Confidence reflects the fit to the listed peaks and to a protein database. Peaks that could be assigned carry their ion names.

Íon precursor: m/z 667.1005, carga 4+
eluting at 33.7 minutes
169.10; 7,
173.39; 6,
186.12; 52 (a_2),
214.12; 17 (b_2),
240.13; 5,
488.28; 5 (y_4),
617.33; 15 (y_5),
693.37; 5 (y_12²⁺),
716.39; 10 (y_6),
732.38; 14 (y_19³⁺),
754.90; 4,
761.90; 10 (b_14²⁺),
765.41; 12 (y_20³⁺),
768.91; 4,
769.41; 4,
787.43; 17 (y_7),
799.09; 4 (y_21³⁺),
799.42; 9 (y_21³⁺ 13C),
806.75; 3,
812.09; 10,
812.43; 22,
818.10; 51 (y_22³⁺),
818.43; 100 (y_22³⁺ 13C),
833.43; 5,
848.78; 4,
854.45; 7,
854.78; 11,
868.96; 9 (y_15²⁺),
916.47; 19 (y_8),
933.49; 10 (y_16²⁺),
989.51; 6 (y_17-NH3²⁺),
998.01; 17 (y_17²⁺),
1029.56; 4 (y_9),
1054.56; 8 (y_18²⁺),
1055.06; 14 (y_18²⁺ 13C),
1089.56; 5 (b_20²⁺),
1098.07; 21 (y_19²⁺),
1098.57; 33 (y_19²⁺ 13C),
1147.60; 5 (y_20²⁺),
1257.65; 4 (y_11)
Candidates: {"NVGTVSLEETIHKNNLEAVEEIAR": 0.99}
Molecular formula: C113H189N33O41
Precursor mass error: +0.4 ppm
Bonds covered: 17 of 23
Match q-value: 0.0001
From protein: Ribonuclease G (rng, A0A0D8FY37)
Organism: Ferrimicrobium acidiphilum
Measured neutral mass: 2664.373 Da

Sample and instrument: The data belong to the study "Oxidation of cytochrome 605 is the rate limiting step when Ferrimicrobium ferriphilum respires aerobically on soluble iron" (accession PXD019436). The specimen is from Ferrimicrobium acidiphilum DSM 19497. Recorded for this sample: run type: fraction series; strain: DSM 19497; material: cells; fraction: basic reverse phase fraction 08. The proteins were cleaved with trypsin. MS/MS on Orbitrap Fusion, fragmentation by HCD.